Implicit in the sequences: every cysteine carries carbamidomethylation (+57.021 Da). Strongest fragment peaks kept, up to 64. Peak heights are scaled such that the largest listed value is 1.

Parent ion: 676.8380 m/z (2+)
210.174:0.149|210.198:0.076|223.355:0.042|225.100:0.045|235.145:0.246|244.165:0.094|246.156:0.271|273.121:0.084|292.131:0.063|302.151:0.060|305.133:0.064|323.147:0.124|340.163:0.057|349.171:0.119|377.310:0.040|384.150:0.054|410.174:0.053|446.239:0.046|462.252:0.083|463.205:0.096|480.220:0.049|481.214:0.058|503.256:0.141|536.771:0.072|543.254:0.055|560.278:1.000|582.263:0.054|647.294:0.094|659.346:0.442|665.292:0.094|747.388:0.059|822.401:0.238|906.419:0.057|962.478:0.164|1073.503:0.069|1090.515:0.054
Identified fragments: a2 = 235.145, y9 = 962.478, y3 = 349.171, y4 = 462.252, y10-H2O^2+ = 536.771, y10-NH3 = 1073.503, y7 = 747.388
Assignment: VYQSQGIDISDK
Match probability: 90%
Theoretical neutral mass: 1351.6620 Da
Mass error: -0.4 ppm
Matched intensity: 18%
Backbone bonds with an ion: 4 of 11
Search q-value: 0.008
Observed mass: 1351.661 Da

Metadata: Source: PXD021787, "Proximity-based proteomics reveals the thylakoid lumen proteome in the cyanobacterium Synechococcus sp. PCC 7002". Species in the dataset: Synechococcus sp. and Picosynechococcus sp. PCC 7002. Sample conditions: strain: PCC 7002; material: cells; medium: A+ medium, 37 °C, continuous light; treatment: biotin-phenol 2.5 mM 30 min then H2O2 10 mM 1 min (APEX2 labelling); extract: streptavidin enrichment of biotinylated proteins, on-bead trypsin digest. Cleaved with trypsin. Spectra from Q Exactive HF-X. Fragment peaks have been charge-reduced to 1+ wherever their charge could be determined.